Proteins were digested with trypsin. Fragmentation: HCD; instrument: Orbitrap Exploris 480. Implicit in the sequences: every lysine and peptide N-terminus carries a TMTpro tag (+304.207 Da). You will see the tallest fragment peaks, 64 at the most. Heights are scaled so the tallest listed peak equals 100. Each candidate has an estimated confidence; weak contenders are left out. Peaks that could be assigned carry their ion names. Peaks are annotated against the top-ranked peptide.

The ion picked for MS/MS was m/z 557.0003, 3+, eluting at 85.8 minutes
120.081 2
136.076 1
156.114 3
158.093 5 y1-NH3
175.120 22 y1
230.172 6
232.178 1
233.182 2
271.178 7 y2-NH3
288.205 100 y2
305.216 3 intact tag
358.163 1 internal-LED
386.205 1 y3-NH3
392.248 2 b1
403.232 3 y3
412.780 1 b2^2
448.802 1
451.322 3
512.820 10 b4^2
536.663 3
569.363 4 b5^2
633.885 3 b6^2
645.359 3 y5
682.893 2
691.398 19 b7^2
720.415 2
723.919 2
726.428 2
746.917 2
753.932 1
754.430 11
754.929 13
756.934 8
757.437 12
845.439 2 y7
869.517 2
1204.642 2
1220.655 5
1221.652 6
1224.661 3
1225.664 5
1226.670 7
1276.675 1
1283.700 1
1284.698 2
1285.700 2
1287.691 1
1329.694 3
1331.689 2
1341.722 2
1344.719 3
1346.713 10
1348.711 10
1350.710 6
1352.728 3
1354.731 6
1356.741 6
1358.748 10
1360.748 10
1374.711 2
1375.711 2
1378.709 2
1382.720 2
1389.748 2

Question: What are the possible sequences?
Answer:
1. SKAELEDLR - confident

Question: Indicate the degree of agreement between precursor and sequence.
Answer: Using the theoretical m/z of 556.9974, one obtains an error of +5.2 ppm.

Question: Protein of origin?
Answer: E3 ubiquitin-protein ligase BRE1A (Rnf20, Q5DTM8), residues 668 to 676.